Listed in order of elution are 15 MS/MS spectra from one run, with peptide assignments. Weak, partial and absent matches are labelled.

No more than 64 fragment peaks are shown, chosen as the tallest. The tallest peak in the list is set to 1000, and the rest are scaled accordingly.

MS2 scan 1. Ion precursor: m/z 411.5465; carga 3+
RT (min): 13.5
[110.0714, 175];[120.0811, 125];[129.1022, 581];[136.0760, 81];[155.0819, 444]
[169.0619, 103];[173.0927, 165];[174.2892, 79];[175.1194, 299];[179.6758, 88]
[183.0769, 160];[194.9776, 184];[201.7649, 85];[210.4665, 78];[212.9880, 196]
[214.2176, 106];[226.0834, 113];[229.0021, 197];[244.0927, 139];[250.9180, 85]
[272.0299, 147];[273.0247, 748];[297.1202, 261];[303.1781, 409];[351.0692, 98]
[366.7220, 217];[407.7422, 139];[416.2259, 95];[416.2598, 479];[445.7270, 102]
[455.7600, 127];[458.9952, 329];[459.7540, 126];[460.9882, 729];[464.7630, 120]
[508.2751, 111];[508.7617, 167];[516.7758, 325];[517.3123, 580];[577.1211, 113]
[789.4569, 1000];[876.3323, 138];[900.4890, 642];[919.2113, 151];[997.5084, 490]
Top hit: EANEGSKTLQR
Certainty: 0.99
Other contenders: nothing close
Error: +1.6 ppm; Organism: Homo sapiens
Marked peaks:
173.09  a(2)
175.12  y(1)
183.08  b(2)-H2O
226.08  int(NE-H2O)
244.09  int(NE)
297.12  b(3)-H2O
303.18  y(2)
366.72  y(6) 2+
416.26  y(3)
459.75  y(8) 2+
516.78  y(9) 2+
517.31  y(4)
789.46  y(7)
900.49  y(8)-H2O

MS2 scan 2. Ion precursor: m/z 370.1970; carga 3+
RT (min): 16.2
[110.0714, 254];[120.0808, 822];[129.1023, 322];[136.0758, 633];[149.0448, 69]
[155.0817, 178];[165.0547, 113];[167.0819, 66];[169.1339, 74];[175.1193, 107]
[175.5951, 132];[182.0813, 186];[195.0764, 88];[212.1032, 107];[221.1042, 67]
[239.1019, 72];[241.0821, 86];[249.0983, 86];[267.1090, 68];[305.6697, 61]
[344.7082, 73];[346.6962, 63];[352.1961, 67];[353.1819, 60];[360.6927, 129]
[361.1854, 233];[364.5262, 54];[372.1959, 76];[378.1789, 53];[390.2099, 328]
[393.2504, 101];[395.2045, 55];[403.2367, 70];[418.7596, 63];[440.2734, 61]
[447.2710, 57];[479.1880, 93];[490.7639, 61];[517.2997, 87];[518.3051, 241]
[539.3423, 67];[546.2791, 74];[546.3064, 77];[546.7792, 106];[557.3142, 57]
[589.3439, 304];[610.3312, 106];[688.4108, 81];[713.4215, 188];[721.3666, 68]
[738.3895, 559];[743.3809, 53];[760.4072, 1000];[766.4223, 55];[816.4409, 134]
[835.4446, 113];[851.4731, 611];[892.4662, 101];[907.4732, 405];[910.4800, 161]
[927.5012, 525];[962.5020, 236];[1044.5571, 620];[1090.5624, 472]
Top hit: QEIQRKSGY
Certainty: 0.99
Other contenders: nothing close
Error: +1.7 ppm; Organism: Homo sapiens
Marked peaks:
136.08  imm(Y)
182.08  y(1)
239.10  y(2)
241.08  b(2)-NH3
305.67  y(5) 2+
353.18  b(3)-H2O
360.69  y(6)-H2O 2+
361.19  y(6)-NH3 2+
490.76  y(8) 2+
610.33  y(5)
721.37  y(6)-NH3
738.39  y(6)
766.42  b(6)-NH3
851.47  y(7)
910.48  b(8)-NH3
927.50  b(8)
962.50  y(8)-H2O
Further peaks fit a co-eluting peptide: EAFGNAKTNR (3+), giving y(1) 175.12, y(3) 390.21, y(4) 518.31, y(5) 589.34, y(7) 760.41, y(8) 907.47

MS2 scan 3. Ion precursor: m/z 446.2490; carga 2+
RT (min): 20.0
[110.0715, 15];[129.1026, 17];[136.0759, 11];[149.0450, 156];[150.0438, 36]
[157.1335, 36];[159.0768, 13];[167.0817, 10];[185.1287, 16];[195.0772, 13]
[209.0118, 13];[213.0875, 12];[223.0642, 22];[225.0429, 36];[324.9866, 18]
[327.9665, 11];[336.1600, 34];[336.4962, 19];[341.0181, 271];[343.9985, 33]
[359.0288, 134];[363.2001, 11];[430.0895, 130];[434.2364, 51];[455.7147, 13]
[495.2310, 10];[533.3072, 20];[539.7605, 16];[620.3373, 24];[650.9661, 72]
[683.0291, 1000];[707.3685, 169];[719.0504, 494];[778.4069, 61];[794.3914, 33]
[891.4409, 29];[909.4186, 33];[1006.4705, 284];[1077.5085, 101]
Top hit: LASSVASTR
Certainty: 0.90
Other contenders: nothing close
Error: +1.5 ppm; Organism: Homo sapiens
Marked peaks:
157.13  a(2)
185.13  b(2)
363.20  y(3)
434.24  y(4)
533.31  y(5)
620.34  y(6)
707.37  y(7)
778.41  y(8)

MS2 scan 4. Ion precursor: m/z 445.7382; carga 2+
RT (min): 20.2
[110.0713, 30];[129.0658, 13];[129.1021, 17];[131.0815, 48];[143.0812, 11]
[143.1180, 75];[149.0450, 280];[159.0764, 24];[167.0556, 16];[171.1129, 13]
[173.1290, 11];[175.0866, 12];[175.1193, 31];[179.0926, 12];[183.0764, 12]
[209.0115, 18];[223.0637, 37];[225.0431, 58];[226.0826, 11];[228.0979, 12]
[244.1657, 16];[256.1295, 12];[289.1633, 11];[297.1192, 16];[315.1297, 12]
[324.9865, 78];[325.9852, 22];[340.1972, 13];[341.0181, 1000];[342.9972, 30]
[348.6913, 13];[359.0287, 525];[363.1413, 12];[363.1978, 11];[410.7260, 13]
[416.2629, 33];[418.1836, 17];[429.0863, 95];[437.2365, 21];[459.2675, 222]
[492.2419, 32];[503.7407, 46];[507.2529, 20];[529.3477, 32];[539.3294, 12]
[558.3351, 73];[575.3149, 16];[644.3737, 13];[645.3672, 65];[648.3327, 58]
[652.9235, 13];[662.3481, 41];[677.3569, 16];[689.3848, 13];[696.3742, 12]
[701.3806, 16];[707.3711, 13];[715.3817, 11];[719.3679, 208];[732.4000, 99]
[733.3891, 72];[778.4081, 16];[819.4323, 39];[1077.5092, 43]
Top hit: ASSSVGINR
Certainty: 0.99
Other contenders: nothing close
Error: +0.1 ppm; Organism: Homo sapiens
Marked peaks:
131.08  a(2)
159.08  b(2)
175.12  y(1)
228.10  b(3)-H2O
289.16  y(2)
315.13  b(4)-H2O
459.27  y(4)
558.34  y(5)
645.37  y(6)
732.40  y(7)
819.43  y(8)

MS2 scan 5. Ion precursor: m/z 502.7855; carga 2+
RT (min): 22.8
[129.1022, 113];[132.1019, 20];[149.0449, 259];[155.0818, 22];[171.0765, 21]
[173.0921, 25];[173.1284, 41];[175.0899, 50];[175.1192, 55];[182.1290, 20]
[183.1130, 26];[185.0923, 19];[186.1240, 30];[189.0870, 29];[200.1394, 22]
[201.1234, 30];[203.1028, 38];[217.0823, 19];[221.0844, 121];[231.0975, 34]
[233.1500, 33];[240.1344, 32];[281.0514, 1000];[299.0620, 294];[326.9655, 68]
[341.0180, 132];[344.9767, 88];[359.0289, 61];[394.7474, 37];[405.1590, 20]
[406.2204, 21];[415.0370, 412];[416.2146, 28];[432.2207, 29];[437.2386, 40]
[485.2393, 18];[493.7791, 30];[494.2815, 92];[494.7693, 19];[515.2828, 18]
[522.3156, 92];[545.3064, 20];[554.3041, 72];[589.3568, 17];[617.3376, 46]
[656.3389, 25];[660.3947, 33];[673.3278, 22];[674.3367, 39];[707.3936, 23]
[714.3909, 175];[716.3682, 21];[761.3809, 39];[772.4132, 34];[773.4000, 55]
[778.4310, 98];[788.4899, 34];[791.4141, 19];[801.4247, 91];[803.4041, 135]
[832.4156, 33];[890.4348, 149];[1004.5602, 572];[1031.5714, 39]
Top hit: SEKAVEKTL
Certainty: 0.90
Other contenders: nothing close
Error: +1.5 ppm; Organism: Homo sapiens
Marked peaks:
132.10  y(1)
189.09  a(2)
217.08  b(2)
233.15  y(2)
394.75  y(7) 2+
416.21  b(4)
437.24  b(8) 2+
493.78  p-H2O 2+
515.28  b(5)
589.36  y(5)
660.39  y(6)
788.49  y(7)
1004.56  p

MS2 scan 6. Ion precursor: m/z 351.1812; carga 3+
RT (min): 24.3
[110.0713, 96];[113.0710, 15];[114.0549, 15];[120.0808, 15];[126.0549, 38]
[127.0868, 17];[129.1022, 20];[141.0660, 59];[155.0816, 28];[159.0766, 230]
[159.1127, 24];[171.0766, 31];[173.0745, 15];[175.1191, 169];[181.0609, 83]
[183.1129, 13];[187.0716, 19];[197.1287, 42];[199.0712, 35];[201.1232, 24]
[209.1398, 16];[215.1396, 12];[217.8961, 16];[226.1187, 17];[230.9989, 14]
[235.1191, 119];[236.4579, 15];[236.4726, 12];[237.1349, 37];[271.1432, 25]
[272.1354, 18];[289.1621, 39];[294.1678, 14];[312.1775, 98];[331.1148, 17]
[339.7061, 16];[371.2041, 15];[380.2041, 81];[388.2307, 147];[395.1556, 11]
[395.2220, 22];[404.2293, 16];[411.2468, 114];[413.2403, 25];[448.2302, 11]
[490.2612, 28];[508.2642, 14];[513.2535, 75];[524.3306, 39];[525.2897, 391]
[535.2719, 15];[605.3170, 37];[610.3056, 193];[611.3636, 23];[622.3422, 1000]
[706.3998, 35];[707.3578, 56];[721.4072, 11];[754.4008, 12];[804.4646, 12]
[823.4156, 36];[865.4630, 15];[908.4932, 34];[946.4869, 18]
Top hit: DAGSVPHVNR
Certainty: 0.99
Other contenders: nothing close
Error: +1.1 ppm; Organism: Homo sapiens
Marked peaks:
110.07  imm(H)
159.08  a(2)
175.12  y(1)
187.07  b(2)
197.13  int(VP)
209.14  int(HV-CO)
235.12  int(PH)
237.13  int(HV)
272.14  y(2)-NH3
289.16  y(2)
371.20  y(3)-NH3
388.23  y(3)
448.23  int(PHVN)
508.26  y(4)-NH3
525.29  y(4)
605.32  y(5)-NH3
622.34  y(5)
721.41  y(6)
865.46  y(8)

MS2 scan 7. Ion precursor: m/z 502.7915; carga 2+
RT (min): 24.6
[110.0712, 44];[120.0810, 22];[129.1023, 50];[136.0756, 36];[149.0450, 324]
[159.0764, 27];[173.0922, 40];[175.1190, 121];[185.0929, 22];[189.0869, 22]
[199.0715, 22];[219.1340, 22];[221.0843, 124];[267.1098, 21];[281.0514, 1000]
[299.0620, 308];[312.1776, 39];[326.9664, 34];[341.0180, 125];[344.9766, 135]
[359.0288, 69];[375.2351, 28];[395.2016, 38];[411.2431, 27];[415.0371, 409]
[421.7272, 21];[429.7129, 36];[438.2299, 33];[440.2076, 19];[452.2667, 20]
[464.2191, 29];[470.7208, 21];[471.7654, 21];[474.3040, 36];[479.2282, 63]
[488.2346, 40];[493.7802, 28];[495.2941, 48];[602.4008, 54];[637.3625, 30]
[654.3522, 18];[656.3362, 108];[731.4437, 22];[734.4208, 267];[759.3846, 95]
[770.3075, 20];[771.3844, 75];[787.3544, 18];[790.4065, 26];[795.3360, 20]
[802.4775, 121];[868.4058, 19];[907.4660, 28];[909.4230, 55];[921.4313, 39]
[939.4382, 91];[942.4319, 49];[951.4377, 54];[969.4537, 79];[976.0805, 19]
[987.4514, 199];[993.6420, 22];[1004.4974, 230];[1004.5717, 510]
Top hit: TTAEKVLSR
Certainty: 0.90
Other contenders: nothing close
Error: +2.2 ppm; Organism: Homo sapiens
Marked peaks:
175.12  y(1)
185.09  b(2)-H2O
375.24  y(3)
452.27  y(8) 2+
474.30  y(4)
493.78  p-H2O 2+
602.40  y(5)
731.44  y(6)
802.48  y(7)
1004.57  p

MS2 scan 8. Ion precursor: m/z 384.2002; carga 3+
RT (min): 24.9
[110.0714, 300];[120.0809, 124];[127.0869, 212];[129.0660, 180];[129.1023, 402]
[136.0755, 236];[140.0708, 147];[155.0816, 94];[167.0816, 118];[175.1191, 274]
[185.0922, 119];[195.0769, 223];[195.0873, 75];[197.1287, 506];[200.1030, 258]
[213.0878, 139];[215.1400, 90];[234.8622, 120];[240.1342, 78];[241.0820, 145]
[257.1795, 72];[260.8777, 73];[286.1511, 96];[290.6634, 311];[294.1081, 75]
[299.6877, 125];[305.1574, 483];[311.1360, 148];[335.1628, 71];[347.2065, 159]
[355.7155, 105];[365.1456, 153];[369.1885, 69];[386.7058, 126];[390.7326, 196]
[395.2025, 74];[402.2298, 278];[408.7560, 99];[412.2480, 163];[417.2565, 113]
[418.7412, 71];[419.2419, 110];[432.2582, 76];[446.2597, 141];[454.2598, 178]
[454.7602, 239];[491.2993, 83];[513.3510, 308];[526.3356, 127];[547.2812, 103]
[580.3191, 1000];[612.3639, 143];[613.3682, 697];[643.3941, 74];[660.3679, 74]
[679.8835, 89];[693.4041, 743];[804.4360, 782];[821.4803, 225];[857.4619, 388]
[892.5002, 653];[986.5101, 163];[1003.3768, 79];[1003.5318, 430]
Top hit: EEAQIGKRGY
Certainty: 0.90
Other contenders: nothing close
Error: +0.8 ppm; Organism: Homo sapiens
Marked peaks:
136.08  imm(Y)
241.08  b(2)-H2O
290.66  y(5) 2+
347.21  y(6) 2+
395.20  y(3)
580.32  y(5)
693.40  y(6)
804.44  y(7)-NH3
892.50  y(8)
1003.53  y(9)-H2O

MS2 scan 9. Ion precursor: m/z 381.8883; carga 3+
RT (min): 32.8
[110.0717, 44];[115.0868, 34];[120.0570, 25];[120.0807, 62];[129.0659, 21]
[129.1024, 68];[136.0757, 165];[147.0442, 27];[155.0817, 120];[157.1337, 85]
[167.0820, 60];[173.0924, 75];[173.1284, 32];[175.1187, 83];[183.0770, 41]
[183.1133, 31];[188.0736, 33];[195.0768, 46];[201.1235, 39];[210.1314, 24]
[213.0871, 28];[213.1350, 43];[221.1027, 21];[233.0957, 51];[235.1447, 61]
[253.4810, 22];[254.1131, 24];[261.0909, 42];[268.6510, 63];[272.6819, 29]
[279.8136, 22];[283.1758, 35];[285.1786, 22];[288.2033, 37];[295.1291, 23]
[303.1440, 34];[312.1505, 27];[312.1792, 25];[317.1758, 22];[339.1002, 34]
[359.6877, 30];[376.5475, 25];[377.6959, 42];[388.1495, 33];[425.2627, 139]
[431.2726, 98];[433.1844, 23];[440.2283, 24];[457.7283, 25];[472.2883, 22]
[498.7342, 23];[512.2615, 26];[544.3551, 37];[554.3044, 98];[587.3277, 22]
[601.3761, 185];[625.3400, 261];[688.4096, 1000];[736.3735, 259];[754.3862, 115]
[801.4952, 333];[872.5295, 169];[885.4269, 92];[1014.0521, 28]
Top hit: EAAAISGLQKR
Certainty: 0.99
Other contenders: nothing close
Error: +2.0 ppm; Organism: Homo sapiens
Marked peaks:
173.09  a(2)
173.13  int(IS-CO)
175.12  y(1)
183.08  b(2)-H2O
183.11  int(IS-H2O)
201.12  int(IS)
254.11  b(3)-H2O
272.68  y(4) 2+
431.27  y(3)
472.29  y(9) 2+
544.36  y(4)
601.38  y(5)
688.41  y(6)
801.50  y(7)
872.53  y(8)
Further peaks fit a co-eluting peptide: EEMEAEHRL (3+), giving y(2) 288.20, y(3) 425.26, y(4) 554.30, y(5) 625.34, y(6) 754.39, y(7) 885.43

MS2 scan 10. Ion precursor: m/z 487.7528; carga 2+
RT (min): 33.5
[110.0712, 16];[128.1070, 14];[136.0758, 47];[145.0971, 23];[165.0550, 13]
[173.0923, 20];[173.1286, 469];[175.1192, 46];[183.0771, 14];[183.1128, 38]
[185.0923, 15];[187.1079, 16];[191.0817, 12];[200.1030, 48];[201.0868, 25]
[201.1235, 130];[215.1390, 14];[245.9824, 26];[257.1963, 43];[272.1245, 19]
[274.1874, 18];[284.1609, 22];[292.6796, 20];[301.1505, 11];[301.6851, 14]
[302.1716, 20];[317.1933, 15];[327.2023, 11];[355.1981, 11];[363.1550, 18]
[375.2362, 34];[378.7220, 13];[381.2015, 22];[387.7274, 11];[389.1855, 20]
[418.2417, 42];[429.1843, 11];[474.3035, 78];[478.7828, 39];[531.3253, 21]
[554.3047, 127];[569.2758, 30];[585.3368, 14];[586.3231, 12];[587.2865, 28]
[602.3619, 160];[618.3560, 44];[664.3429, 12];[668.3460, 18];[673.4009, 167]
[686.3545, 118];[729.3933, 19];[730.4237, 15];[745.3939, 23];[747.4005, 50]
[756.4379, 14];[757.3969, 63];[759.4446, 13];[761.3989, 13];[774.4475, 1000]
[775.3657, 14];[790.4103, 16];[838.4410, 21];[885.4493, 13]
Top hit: KEMPTVAQA
Certainty: 0.90
Other contenders: nothing close
Error: +0.8 ppm; Organism: Homo sapiens
Marked peaks:
200.10  y(2)-H2O
201.09  y(2)-NH3
272.12  y(3)-NH3
389.19  b(3)
569.28  b(5)-H2O
586.32  y(6)
587.29  b(5)
668.35  b(6)-H2O
686.35  b(6)
729.39  a(7)
757.40  b(7)
885.45  b(8)

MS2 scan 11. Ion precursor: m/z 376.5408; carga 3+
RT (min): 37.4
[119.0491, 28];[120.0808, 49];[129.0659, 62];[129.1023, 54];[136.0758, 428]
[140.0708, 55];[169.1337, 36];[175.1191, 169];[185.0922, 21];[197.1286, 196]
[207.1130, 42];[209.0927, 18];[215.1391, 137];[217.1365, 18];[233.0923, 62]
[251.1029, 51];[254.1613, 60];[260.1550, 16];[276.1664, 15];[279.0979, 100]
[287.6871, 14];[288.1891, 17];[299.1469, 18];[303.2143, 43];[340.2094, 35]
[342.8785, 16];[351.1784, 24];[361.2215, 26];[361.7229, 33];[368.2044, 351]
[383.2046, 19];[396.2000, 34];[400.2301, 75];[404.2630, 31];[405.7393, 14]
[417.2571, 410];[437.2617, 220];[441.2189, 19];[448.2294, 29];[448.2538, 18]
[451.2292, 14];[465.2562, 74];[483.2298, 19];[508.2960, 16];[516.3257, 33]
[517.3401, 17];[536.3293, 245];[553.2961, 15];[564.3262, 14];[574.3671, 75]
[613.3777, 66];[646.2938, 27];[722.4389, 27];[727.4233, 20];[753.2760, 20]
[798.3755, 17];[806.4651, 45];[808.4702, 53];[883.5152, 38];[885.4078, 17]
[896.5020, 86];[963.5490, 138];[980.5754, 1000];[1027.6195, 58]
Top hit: MKM(ox)FGKLTR
Certainty: 0.70
Other contenders: M(ox)KMFGKLTR (0.20)
Too few site-determining ions to place the modification firmly.
Organism: Homo sapiens
Marked peaks, assuming the first:
120.08  imm(F)
175.12  y(1)
276.17  y(2)
287.69  y(5) 2+
361.22  y(6) 2+
517.34  y(4)
574.37  y(5)
Further peaks fit a co-eluting peptide: EIYDPRNPVNKR (4+), giving y(2) 303.21, y(3) 417.26, y(4) 516.33, y(5) 613.38, y(6) 727.42, y(8) 980.58

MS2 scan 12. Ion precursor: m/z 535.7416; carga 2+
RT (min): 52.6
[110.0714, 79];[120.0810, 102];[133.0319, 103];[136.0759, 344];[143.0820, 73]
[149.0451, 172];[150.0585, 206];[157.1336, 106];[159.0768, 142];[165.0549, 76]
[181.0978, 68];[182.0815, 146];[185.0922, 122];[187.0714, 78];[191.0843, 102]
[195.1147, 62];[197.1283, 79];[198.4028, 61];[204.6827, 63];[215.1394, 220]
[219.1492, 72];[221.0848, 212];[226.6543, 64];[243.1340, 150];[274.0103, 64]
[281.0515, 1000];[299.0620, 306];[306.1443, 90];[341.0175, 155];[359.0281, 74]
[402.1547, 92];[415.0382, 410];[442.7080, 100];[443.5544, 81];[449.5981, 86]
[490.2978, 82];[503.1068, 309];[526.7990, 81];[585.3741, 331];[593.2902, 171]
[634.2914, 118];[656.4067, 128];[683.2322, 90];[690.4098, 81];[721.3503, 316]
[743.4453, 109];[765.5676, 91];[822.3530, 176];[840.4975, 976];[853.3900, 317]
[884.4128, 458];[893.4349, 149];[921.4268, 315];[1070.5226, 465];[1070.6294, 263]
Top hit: GEYQRMGVM
Certainty: 0.99
Other contenders: nothing close
Error: +0.2 ppm; Organism: Homo sapiens
Marked peaks:
136.08  imm(Y)
150.06  y(1)
159.08  a(2)
187.07  b(2)
306.14  y(3)
442.71  y(7) 2+
593.29  y(5)
634.29  b(5)
721.35  y(6)
822.35  b(7)
884.41  y(7)
893.43  a(8)
921.43  b(8)
Further peaks fit a co-eluting peptide: ETPSAPLLSR (2+), giving y(5) 585.37, y(6) 656.41, y(7) 743.45, y(8) 840.50

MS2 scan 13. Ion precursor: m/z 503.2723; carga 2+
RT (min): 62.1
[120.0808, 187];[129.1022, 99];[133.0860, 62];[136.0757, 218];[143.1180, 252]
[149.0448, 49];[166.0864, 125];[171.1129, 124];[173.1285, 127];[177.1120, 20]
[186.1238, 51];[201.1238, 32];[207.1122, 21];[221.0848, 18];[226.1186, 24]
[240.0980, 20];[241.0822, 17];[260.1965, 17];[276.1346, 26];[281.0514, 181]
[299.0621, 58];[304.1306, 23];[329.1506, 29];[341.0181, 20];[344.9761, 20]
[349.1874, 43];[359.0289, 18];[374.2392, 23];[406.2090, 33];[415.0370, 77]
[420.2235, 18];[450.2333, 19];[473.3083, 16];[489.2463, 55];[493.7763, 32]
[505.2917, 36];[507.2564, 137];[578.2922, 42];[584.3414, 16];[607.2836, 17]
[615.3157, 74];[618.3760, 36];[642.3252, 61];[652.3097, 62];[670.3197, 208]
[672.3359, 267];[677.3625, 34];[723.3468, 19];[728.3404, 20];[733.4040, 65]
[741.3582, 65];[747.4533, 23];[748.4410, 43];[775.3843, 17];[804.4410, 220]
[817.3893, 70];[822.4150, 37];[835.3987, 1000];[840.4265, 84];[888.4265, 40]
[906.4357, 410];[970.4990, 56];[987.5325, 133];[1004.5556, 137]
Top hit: QEFQVNKL
Certainty: 0.90
Other contenders: nothing close
Error: +0.9 ppm; Organism: Homo sapiens
Marked peaks:
120.08  imm(F)
240.10  b(2)-H2O
241.08  b(2)-NH3
260.20  y(2)
374.24  y(3)
473.31  y(4)
584.34  y(5)-NH3
728.34  b(6)-H2O
748.44  y(6)
Further peaks fit a co-eluting peptide: VAYGKGTYF (2+), giving y(1) 166.09, b(2) 171.11, y(2) 329.15, y(5) 615.32, y(6) 672.34, b(7) 677.36, y(7) 835.40, b(8) 840.43, y(8) 906.44

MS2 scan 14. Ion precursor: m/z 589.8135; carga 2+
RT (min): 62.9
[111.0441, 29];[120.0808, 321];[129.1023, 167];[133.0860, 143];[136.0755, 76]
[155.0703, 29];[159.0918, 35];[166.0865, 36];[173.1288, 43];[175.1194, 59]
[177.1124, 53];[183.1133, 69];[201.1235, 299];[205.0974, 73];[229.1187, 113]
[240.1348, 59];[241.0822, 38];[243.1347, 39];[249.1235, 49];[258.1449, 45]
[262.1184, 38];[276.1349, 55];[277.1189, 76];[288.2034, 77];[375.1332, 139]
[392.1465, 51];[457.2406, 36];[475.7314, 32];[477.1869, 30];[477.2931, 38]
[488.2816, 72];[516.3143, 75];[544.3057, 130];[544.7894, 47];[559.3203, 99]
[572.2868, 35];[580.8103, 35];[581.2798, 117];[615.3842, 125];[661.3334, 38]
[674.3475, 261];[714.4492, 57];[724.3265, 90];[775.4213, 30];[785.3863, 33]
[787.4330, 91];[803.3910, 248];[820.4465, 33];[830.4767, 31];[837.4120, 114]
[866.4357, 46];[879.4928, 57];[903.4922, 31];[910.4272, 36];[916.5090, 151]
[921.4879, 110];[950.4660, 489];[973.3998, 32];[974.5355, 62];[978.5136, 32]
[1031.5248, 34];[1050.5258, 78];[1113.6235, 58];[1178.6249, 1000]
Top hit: KEFLKEQAW
Certainty: 0.99
Other contenders: nothing close
Error: -0.6 ppm; Organism: Homo sapiens
Marked peaks:
120.08  imm(F)
159.09  imm(W)
205.10  y(1)
240.13  b(2)-H2O
258.14  b(2)
276.13  y(2)
580.81  p-H2O 2+
661.33  y(5)
903.49  b(7)
921.49  y(7)
974.54  b(8)
1050.53  y(8)
1178.62  p

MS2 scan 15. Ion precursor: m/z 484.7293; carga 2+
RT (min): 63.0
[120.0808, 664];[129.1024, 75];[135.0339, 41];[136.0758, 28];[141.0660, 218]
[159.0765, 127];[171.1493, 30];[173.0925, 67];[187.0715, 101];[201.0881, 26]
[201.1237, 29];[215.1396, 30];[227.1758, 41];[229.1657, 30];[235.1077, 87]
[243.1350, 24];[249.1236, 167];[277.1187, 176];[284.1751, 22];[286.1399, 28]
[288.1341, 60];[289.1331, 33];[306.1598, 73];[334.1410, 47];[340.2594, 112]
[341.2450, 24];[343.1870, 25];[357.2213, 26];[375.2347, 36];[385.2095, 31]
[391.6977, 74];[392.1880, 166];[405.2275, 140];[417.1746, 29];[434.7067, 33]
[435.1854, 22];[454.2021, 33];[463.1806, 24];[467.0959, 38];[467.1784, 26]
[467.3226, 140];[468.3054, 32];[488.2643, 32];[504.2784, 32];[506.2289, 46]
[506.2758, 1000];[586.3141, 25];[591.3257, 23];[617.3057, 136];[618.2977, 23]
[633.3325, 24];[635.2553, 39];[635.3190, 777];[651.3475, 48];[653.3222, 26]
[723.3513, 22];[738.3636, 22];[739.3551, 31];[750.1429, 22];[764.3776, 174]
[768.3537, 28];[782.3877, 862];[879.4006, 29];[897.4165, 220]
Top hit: ADFETVRM
Certainty: 0.99
Other contenders: nothing close
Error: +0.8 ppm; Organism: Homo sapiens
Marked peaks:
120.08  imm(F)
159.08  a(2)
187.07  b(2)
201.12  int(TV)
249.12  int(FE-CO)
277.12  int(FE)
289.13  y(2)-NH3
306.16  y(2)
334.14  b(3)
391.70  y(6) 2+
405.23  y(3)
435.19  a(4)
463.18  b(4)
488.26  y(4)-H2O
506.28  y(4)
617.31  y(5)-H2O
618.30  y(5)-NH3
635.32  y(5)
764.38  y(6)-H2O
782.39  y(6)
879.40  y(7)-H2O
897.42  y(7)

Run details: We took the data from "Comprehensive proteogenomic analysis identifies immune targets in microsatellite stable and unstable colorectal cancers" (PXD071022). Source species: Homo sapiens. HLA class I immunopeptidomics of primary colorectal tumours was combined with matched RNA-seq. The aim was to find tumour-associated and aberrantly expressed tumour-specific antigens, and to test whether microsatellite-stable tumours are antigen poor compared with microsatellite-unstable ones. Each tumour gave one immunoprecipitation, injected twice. Sample conditions: material: primary tumor tissue (colon); clinical group: colorectal adenocarcinoma; extract: HLA class I peptides (W6/32 immunoprecipitation). Protease digestion: not performed. Run on Orbitrap Ascend.